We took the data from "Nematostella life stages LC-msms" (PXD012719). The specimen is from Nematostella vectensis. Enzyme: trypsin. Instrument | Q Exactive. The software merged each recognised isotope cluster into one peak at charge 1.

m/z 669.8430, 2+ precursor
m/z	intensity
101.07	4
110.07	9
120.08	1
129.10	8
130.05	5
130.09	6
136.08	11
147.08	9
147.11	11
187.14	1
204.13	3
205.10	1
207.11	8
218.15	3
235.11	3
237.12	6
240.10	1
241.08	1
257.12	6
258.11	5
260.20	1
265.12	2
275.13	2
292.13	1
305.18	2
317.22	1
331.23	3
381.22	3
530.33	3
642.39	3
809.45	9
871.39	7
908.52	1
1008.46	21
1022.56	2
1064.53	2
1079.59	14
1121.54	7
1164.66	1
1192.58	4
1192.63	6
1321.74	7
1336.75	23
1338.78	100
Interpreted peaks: 147.11 (y1 +K), 218.15 (y2 +A), 331.23 (y3 +L), 871.39 (b7), 1008.46 (b8 +H), 1121.54 (b9 +L), 1192.58 (b10 +A), 129.10 (y1-H2O), 130.09 (y1-NH3), 110.07 (H immonium)
Assignment: C(pyrocam)SREELIHLAK
Posterior probability: 0.35
Alternatives: none
Precursor neutral mass: 1337.671 Da